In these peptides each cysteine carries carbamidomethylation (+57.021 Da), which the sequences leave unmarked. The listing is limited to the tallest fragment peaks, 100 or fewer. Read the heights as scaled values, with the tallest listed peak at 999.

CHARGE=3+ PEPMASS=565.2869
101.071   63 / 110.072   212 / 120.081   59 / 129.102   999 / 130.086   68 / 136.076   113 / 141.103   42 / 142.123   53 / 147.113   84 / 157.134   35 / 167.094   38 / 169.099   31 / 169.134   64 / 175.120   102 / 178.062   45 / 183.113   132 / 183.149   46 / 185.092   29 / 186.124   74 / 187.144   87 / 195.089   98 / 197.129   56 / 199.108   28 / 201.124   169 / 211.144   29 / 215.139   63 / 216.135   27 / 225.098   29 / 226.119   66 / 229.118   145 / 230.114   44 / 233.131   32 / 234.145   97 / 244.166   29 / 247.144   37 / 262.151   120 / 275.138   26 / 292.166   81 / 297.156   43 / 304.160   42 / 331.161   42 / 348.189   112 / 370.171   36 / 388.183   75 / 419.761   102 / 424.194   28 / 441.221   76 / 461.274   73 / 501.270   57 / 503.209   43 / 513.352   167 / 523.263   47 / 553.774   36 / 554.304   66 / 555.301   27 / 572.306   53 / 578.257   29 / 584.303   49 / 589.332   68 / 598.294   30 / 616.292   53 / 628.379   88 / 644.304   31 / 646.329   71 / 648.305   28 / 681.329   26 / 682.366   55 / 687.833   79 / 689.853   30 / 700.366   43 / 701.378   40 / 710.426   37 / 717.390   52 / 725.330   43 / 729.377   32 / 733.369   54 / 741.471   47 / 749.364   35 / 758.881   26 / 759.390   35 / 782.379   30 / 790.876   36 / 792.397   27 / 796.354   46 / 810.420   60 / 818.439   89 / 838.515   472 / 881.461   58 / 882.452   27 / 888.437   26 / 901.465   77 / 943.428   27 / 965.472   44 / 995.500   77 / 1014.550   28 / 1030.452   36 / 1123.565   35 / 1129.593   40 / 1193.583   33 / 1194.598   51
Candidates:
- LDSGKDIM[Oxidation]TQQLNSK, 99%
Modifications: oxidation on M8; Molecular formula: C69H120N20O27S; Theoretical neutral mass: 1692.8353 Da; Precursor mass error: +2.1 ppm; Matched intensity: 39%; Taxon: Homo sapiens; Precursor neutral mass: 1692.839 Da
Peak labels: y1-H2O = 129.102; a2 = 201.124; b2 = 229.118; y3 = 348.189; y2 = 234.145; y7 = 818.439; y1 = 147.113; internal DSGK = 388.183; y4 = 461.274; y5 = 589.332; y1-NH3 = 130.086; imm. Q = 101.071; b5 = 501.270; y13 2+ = 733.369; b6 = 616.292; y5-NH3 = 572.306; y6 = 717.390; y8 = 965.472; y6-NH3 = 700.366; y3-NH3 = 331.161; a7 = 701.378; y10-CH4SO = 1129.593; y14 2+ = 790.876; y14-CH4SO 2+ M+1 = 759.390; y10 = 1193.583; b7 = 729.377; y12 2+ = 689.853; y2-H2O = 216.135; y14-CH4SO 2+ = 758.881

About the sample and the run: This sample is of Homo sapiens origin. Conditions of this sample: material: purified centrosomes; extract: centrosome fraction; method: nanoLC-MS/MS, Q Exactive. Proteolysis: trypsin. Fragment ions were generated by HCD.